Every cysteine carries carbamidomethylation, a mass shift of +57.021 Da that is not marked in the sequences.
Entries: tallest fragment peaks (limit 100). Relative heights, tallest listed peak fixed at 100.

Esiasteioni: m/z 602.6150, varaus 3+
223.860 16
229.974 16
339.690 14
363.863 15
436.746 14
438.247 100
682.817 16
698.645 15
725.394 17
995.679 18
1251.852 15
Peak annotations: 438.247 [y4], 725.394 [y7 +TSV]
Peptide call: LANNCDM(ox)VFTSVPHGK
Estimated probability: 60%

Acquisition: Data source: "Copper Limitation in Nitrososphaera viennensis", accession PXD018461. Taxonomy: Nitrososphaera viennensis EN76. The sample: strain: EN76; material: cells; treatment: copper limitation (TETA chelator); time: 13 days; extract: TRIzol protein extract. The proteins were cleaved with trypsin. The instrument was Q Exactive Plus. Where isotope peaks gave a fragment's charge, it was converted to its singly charged m/z.